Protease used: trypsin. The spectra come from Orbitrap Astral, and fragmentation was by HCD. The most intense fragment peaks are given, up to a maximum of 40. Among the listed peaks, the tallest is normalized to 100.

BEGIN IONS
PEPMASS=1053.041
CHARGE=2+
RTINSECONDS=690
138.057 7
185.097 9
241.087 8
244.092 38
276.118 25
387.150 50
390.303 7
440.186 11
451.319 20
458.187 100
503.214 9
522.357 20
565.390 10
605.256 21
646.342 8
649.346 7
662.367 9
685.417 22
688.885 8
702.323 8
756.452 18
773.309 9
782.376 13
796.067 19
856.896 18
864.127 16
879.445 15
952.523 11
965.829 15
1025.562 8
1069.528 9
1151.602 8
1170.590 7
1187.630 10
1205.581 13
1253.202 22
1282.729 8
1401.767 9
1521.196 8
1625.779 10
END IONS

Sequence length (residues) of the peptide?
16 residues in total.

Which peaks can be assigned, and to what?
244.092: int(DQ), 387.150: b3, 451.319: y1, 458.187: b4, 522.357: y2, 605.256: b5, 685.417: y3, 756.452: y4, 1170.590: y8-NH3, 1187.630: y8, 1401.767: y10

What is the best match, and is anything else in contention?
  (+42.01)-TDQAFVTLTTNDAYAK(+304.21) | 99%

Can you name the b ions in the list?
b3, b4 and b5.